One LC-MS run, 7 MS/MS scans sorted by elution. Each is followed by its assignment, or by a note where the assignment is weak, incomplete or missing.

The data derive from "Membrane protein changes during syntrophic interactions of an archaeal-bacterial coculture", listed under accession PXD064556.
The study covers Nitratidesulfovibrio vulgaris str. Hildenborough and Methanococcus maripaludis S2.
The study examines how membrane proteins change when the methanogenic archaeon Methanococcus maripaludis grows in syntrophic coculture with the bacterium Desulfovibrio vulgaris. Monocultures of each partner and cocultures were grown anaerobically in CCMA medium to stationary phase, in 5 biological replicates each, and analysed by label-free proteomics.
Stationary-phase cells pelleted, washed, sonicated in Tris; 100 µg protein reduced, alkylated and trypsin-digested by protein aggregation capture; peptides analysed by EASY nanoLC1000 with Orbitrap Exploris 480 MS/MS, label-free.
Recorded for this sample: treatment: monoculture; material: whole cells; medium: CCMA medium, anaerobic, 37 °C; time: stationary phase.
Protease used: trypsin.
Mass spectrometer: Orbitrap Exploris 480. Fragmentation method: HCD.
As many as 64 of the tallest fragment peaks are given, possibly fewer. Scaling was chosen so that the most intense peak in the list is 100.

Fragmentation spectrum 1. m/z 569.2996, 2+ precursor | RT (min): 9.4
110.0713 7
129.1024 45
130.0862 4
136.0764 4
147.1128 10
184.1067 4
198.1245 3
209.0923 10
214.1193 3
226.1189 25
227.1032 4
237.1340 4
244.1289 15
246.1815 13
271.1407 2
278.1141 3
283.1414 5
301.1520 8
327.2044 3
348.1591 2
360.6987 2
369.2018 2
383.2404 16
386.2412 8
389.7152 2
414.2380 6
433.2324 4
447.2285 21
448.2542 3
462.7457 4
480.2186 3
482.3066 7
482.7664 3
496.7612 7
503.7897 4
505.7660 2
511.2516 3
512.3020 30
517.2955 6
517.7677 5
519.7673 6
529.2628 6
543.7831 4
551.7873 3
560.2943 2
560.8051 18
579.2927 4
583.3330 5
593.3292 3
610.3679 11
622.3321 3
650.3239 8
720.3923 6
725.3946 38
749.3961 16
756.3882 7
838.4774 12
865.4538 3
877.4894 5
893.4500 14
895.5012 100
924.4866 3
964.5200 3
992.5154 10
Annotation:
Imm-H 110.0713
b2 214.1193
b3 271.1407
y6^2+ 360.6987
y3 369.2018
y8^2+ 462.7457
y9-NH3^2+ 511.2516
y9^2+ 519.7673
prec-H2O^2+ 560.2943
y5 583.3330
y6 720.3923
y8 924.4866
What it could be:
* VNGFHTLHGR (0.90)
Mods: none; Explained intensity: 8%
Looks chimeric with: DKGIDQVHVK (2+, m/z 569.82): y1 147.1128, b2 244.1289, y2 246.1815, b3 301.1520, y3 383.2404, b4 414.2380, y4 482.3066, b5 529.2628, y5 610.3679, y6 725.3946, b7 756.3882, y7 838.4774, b8 893.4500, y8 895.5012, b9 992.5154

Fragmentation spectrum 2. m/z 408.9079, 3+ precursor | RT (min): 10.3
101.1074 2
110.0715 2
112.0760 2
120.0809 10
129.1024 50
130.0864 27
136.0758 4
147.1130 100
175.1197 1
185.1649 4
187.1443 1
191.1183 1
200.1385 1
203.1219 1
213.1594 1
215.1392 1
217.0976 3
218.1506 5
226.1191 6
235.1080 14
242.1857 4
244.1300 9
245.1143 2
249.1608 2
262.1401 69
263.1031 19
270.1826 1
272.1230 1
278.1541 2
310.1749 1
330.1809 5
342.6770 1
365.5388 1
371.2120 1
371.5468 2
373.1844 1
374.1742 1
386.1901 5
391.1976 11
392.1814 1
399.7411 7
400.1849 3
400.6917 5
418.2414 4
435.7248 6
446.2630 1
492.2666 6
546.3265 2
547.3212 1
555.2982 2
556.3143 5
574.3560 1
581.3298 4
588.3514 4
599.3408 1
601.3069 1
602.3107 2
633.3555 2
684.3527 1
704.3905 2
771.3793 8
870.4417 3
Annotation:
Imm-K 101.1074
Imm-H 110.0715
y1 175.1197
b2 242.1857
y5^2+ 278.1541
y6^2+ 342.6770
y10^3+ 371.2120
y10^3+ M+1 371.5468
y7^2+ 386.1901
y4 418.2414
y8^2+ 435.7248
y9^2+ 492.2666
y5 555.2982
y10^2+ 556.3143
y7 771.3793
y8 870.4417
What it could be:
* IKIVSEHGVSR (0.90)
Mods: none; Explained intensity: 12%

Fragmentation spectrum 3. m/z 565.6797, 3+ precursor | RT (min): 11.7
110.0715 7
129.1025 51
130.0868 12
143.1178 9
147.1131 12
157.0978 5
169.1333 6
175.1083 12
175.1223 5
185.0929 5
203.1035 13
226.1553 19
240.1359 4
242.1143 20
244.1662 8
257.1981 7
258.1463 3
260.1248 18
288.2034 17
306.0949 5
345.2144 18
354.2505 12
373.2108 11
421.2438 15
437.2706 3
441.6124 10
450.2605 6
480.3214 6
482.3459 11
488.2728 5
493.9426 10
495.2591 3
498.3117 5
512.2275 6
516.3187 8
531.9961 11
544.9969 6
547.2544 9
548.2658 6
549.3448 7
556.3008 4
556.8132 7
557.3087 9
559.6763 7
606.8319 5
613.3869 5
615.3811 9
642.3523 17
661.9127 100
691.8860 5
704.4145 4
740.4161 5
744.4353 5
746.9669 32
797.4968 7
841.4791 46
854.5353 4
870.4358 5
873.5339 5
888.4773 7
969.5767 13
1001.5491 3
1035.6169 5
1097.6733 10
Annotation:
a2 175.1083
y1 175.1223
b2-H2O 185.0929
b2 203.1035
PK internal 226.1553
b3-H2O 242.1143
KK internal 257.1981
b3 260.1248
y2 288.2034
a4 345.2144
PKK internal 354.2505
b4 373.2108
y7^2+ 421.2438
PKKK internal 482.3459
y4-H2O 498.3117
y4 516.3187
y14^3+ 531.9961
y9^2+ 549.3448
prec-H2O^3+ 559.6763
y10^2+ 613.3869
y5 615.3811
y11^2+ 661.9127
b13^2+ 704.4145
y6 744.4353
y13^2+ 746.9669
y14^2+ 797.4968
y7 841.4791
b8 854.5353
y8 969.5767
y9 1097.6733
What it could be:
* TTGIPKKKPEVVEIR (0.99)
Mods: none; Explained intensity: 63%

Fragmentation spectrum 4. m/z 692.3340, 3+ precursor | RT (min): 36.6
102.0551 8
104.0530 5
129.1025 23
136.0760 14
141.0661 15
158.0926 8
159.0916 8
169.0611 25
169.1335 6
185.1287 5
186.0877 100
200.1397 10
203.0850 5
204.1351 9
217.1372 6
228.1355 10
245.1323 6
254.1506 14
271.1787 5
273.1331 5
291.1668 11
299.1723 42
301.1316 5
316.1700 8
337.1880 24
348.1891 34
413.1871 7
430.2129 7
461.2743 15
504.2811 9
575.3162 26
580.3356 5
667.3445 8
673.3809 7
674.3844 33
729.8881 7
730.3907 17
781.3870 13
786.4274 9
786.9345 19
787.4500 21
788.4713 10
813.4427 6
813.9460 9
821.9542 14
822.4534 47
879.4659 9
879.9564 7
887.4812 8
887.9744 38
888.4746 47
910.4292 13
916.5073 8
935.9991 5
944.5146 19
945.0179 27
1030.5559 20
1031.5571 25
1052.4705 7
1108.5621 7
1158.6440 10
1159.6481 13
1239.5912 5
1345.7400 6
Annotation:
Imm-E 102.0551
Imm-M 104.0530
Imm-Y 136.0760
y1-NH3 158.0926
y2-NH3 271.1787
y4 504.2811
y5 667.3445
y6 781.3870
y7 910.4292
b9 1052.4705
y10 1239.5912
What it could be:
* GKMENYISEIENYSEIR (0.90)
Mods: none; Explained intensity: 10%
Looks chimeric with: ANLMALNWKNEIVNIGSGK (3+, m/z 691.37): b2 186.0877, y2 204.1351, y3 291.1668, b3 299.1723, y4 348.1891, b4 430.2129, y5 461.2743, y6 575.3162, y7 674.3844, y10 1030.5559

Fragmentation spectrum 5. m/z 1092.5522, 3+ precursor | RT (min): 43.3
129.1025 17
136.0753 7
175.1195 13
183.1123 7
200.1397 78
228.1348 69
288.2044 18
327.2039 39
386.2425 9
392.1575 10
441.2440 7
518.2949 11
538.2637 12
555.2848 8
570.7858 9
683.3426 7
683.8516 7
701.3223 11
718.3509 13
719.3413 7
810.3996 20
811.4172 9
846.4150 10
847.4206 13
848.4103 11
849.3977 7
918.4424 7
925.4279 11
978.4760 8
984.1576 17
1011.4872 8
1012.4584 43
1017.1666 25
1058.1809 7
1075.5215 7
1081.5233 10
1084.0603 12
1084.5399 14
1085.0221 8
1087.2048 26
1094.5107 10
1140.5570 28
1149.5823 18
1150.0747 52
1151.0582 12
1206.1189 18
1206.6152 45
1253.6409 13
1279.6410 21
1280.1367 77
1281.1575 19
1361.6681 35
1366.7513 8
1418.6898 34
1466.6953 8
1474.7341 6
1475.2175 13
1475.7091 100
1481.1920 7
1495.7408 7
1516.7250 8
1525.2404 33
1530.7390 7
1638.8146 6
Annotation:
Imm-Y 136.0753
y1 175.1195
a2 200.1397
b2 228.1348
y2 288.2044
b3 327.2039
NNY internal 392.1575
b4 441.2440
y4 518.2949
b5-NH3 538.2637
b5 555.2848
y9^2+ 570.7858
b6-NH3 701.3223
b6 718.3509
y6 810.3996
b7-H2O 847.4206
b7-NH3 848.4103
y7 925.4279
y8 1012.4584
y9 1140.5570
y19^2+ 1149.5823
y20^2+ 1206.1189
y20^2+ M+1 1206.6152
y10 1253.6409
y21^2+ 1279.6410
y24-NH3^2+ 1466.6953
y24^2+ 1475.2175
What it could be:
* NLVNNYFIISEKESEELLKSDYETEIR (0.99)
Mods: none; Explained intensity: 46%

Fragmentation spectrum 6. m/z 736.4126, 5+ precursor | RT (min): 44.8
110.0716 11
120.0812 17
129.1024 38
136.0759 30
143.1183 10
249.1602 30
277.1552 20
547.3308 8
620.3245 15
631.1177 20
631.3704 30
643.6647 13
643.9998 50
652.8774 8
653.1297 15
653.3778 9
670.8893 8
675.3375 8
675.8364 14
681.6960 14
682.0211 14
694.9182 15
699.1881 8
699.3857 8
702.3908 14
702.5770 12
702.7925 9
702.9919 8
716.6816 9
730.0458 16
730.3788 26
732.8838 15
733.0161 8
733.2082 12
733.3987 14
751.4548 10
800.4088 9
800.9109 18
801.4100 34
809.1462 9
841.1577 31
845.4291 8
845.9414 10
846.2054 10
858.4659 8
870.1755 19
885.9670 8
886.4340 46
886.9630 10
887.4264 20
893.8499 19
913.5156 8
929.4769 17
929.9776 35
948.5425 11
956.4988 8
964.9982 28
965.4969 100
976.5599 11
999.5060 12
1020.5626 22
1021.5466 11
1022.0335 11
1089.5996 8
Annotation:
Imm-H 110.0716
Imm-F 120.0812
y1-H2O 129.1024
a2 143.1183
y12^2+ 694.9182
y6-NH3 699.3857
y32^5+ 702.3908
prec-NH3^5+ 733.0161
y13^2+ 751.4548
y23^3+ 841.1577
y24^3+ 870.1755
y25^3+ 893.8499
y8 976.5599
b9 999.5060
y30^3+ 1089.5996
What it could be:
* GIKIEDDDIASPSGKLTIADHLVSLLFIERLNGK (0.60)

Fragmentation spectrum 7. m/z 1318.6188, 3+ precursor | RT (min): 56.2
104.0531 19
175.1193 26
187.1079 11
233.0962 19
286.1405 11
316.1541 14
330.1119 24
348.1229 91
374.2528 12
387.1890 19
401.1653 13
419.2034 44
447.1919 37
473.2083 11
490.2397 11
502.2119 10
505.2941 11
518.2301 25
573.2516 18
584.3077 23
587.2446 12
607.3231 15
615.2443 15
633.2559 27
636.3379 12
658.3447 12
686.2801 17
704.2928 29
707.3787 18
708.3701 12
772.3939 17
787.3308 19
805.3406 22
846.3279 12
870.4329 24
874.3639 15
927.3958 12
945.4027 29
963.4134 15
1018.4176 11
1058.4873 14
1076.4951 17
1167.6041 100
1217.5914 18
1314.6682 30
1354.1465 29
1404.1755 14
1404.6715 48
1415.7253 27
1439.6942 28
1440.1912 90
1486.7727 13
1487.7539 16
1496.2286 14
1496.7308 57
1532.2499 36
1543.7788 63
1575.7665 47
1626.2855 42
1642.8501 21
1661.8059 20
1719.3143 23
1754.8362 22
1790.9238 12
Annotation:
Imm-M 104.0531
y1 175.1193
b2 233.0962
DVA internal 286.1405
TDV internal 316.1541
b3-H2O 330.1119
b3 348.1229
y3 374.2528
TDVA internal 387.1890
DVAD internal 401.1653
b4 447.1919
y4 505.2941
b5 518.2301
y10^2+ 584.3077
b6-H2O 615.2443
b6 633.2559
y5 636.3379
b7-H2O 686.2801
b7 704.2928
y6 707.3787
y12^2+ 708.3701
y14^2+ 772.3939
b8-H2O 787.3308
b8 805.3406
y7 870.4329
b9-H2O 874.3639
b10-H2O 945.4027
b10 963.4134
b11-H2O 1058.4873
b11 1076.4951
y10 1167.6041
y11 1314.6682
y25^2+ 1404.1755
y12 1415.7253
y26^2+ 1439.6942
y26^2+ M+1 1440.1912
y13 1486.7727
y27^2+ 1496.2286
y14 1543.7788
y15 1642.8501
What it could be:
* MTDVADATSAIATASDQEWEAFVGATFPSLYAMMAKR (0.99)
Mods: none; Explained intensity: 66%